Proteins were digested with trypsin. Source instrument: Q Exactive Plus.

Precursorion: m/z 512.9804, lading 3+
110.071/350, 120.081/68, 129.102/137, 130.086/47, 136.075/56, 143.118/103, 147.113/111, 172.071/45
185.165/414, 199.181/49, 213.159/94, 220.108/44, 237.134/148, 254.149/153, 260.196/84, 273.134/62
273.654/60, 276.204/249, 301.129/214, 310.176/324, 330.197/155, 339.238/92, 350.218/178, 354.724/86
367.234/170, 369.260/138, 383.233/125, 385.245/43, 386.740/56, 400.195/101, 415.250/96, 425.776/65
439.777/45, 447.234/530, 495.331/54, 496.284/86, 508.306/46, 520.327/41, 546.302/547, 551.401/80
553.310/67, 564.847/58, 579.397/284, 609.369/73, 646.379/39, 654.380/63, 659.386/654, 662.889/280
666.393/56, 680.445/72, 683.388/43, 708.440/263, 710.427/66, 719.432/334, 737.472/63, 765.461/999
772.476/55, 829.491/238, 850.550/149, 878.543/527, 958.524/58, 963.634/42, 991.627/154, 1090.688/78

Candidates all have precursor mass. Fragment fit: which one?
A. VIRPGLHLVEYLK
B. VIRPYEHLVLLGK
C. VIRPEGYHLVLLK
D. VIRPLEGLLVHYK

Chosen: D (VIRPLEGLLVHYK). The counts of b and y ions that match are 6 for A, 5 for B, 6 for C and 24 for D.

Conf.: 99%
Assigned peaks:
m/z 110.07: imm(H)
m/z 129.10: y1-H2O
m/z 130.09: y1-NH3
m/z 136.08: imm(Y)
m/z 147.11: y1
m/z 185.17: a2
m/z 213.16: b2
m/z 237.13: internal VH
m/z 273.13: internal HY-CO
m/z 273.65: y4++
m/z 301.13: internal HY
m/z 310.18: y2
m/z 330.20: y5++
m/z 350.22: internal LVH
m/z 354.72: b6++
m/z 369.26: b3
m/z 383.23: b7++
m/z 386.74: y6++
m/z 400.20: internal VHY
m/z 415.25: y7++
m/z 439.78: b8++
m/z 447.23: y3
m/z 496.28: internal RPLE
m/z 546.30: y4
m/z 551.40: a5
m/z 579.40: b5
m/z 654.38: y11-NH3++
m/z 659.39: y5
m/z 662.89: y11++
m/z 680.45: a6
m/z 708.44: b6
m/z 710.43: y12-H2O++
m/z 719.43: y12++
m/z 765.46: b7
m/z 772.48: y6
m/z 829.49: y7
m/z 850.55: a8
m/z 878.54: b8
m/z 963.63: a9
m/z 991.63: b9
m/z 1090.69: b10